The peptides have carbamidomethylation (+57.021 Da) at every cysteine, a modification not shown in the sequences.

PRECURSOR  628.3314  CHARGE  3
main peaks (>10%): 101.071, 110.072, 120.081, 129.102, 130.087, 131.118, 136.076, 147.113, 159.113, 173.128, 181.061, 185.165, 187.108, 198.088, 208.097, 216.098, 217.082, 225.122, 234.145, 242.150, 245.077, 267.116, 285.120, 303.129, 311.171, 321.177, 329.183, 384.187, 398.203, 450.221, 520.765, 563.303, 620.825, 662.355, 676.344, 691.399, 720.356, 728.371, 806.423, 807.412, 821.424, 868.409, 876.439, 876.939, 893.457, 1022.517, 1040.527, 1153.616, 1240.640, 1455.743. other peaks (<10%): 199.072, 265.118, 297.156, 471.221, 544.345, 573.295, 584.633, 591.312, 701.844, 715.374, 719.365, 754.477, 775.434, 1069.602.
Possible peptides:
* IQSVSQSIFSDKLESSK [very high]
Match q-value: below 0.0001
Fragment assignments: Q immonium = 101.07, F immonium = 120.08, y1-H2O = 129.10, y1-NH3 = 130.09, y1 = 147.11, internal SV-CO = 159.11, internal SV = 187.11, internal QS-H2O = 198.09, internal ES-H2O = 199.07, internal QS = 216.10, internal ES = 217.08, b2-NH3 = 225.12, y2 = 234.15, b2 = 242.15, internal SQS-H2O = 285.12, internal SQS = 303.13, b3-H2O = 311.17, y3 = 321.18, b3 = 329.18, y4 = 450.22, y9++ = 520.77, y5 = 563.30, y11++ = 620.83, y12-NH3++ = 676.34, y6 = 691.40, y13-H2O++ = 719.37, y13++ = 728.37, y7 = 806.42, y15++ = 821.42, y8-NH3 = 876.44, y16-NH3++ = 876.94, y8 = 893.46, y9-H2O = 1022.52, y9 = 1040.53, y10 = 1153.62, y11 = 1240.64, y13 = 1455.74

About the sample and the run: Sample from Helicobacter cinaedi CCUG 18818 = ATCC BAA-847. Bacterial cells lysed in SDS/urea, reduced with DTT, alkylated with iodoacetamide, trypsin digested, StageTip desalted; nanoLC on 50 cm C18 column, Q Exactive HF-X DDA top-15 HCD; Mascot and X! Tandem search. Sample details: strain: ATCC BAA-847. Digestion enzyme: trypsin.